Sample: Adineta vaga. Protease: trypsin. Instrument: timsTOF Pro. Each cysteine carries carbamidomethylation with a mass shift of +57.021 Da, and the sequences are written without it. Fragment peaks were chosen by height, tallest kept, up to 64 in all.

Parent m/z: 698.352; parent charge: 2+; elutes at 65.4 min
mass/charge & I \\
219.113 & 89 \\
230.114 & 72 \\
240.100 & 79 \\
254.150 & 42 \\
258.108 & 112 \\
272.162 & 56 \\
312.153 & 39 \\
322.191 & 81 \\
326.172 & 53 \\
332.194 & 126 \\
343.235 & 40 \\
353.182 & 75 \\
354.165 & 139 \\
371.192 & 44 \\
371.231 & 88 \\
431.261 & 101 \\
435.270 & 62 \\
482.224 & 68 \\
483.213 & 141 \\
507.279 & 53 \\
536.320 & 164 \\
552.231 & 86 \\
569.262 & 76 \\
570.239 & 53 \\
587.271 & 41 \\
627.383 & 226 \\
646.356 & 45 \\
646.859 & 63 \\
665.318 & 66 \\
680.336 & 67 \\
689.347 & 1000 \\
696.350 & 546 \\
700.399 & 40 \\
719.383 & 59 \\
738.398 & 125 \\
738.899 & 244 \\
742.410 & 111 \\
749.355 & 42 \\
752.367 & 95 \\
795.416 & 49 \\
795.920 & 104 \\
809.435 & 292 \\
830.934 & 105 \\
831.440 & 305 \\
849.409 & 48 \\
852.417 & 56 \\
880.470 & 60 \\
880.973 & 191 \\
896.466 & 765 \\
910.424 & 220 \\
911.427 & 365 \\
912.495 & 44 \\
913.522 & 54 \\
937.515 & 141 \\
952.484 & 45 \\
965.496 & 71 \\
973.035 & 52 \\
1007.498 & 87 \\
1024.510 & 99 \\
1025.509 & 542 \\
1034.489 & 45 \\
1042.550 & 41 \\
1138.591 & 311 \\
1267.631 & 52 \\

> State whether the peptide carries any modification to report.
None.

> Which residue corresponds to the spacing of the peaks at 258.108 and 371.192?
Peak-to-peak difference 113.084; matches leucine or isoleucine (L/I), residue mass 113.084.

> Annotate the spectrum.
{"y2+ +FR": 322.191, "y3+ +I": 435.270, "y4+ +T": 536.320, "y5+ +C": 696.350, "y6+ +L": 809.435, "y7+ +S": 896.466, "y8+ +E": 1025.509, "y9+ +I": 1138.591, "y10+ +E": 1267.631, "b2+ +QE": 258.108, "b3+ +I": 371.192, "b5+ +ES": 587.271, "y8-H2O+": 1007.498, "b2-H2O+": 240.100, "b3-H2O+": 353.182, "b3-NH3+": 354.165, "b4-H2O+": 482.224, "b4-NH3+": 483.213, "b5-H2O+": 569.262, "b5-NH3+": 570.239, "a2+": 230.114, "prec-H2O++": 689.347}

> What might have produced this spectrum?
QEIESLCTIFR
Confidence: almost certain

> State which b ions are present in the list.
b2, b3 and b5.

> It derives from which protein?
EF-hand domain-containing protein (EDS130_LOCUS1250, A0A813N5B6, Adineta ricciae), residues 67 to 77 (other genes whose proteins hold it: 9).